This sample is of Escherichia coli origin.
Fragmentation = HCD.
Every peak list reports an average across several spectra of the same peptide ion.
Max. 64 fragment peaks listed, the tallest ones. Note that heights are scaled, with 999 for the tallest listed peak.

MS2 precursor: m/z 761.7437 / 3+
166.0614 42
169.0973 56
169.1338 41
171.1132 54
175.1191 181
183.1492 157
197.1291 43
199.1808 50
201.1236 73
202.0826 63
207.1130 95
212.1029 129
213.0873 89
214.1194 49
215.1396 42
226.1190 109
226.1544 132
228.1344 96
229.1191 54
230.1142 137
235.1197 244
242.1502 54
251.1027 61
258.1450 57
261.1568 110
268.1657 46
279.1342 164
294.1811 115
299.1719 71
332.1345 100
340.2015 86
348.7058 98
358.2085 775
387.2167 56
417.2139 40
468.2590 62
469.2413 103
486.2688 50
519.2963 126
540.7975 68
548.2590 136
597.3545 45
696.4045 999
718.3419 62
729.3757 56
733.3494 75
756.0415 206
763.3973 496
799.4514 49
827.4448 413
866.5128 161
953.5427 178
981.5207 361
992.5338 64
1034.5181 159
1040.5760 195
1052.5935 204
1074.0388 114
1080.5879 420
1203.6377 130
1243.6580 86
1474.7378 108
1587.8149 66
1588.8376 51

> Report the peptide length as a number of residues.
A total of 21 residues.

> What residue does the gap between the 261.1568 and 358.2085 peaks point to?
Subtraction gives 97.0517, which matches the residue mass of proline (P) (97.0528).

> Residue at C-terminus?
Lysine, written K.

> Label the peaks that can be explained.
261.1568 y2 +NK, 358.2085 y3 +P, 486.2688 y4 +Q, 696.4045 y6 +PL, 348.7058 y6++, 866.5128 y8 +GI, 953.5427 y9 +S, 1040.5760 y10 +S, 1203.6377 y11 +Y, 387.2167 b3 +VMR, 597.3545 b5 +PI, 827.4448 b7 +TE, 981.5207 b9 +PG, 1080.5879 b10 +V, 540.7975 b10++, 1243.6580 b11 +Y, 1474.7378 b14 +SSG, 1587.8149 b15 +I, 340.2015 y3-H2O, 468.2590 y4-H2O, 469.2413 y4-NH3, 799.4514 a7, 1052.5935 a10, 171.1132 internal-GI, 197.1291 internal-IT-H2O, 212.1029 internal-PN, 215.1396 internal-IT, 226.1190 internal-QP, 242.1502 internal-LQ, 251.1027 internal-YS, 258.1450 internal-SGI, 268.1657 internal-GIP, 417.2139 internal-PGVY, 1588.8376 b15 isotope

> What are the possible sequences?
VMRPITEPGVYSSGIPLQPNK
How sure: very high, 99%

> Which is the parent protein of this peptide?
UDP-3-O-(3-hydroxymyristoyl)glucosamine N-acyltransferase (lpxD, P21645), residues 291 to 311.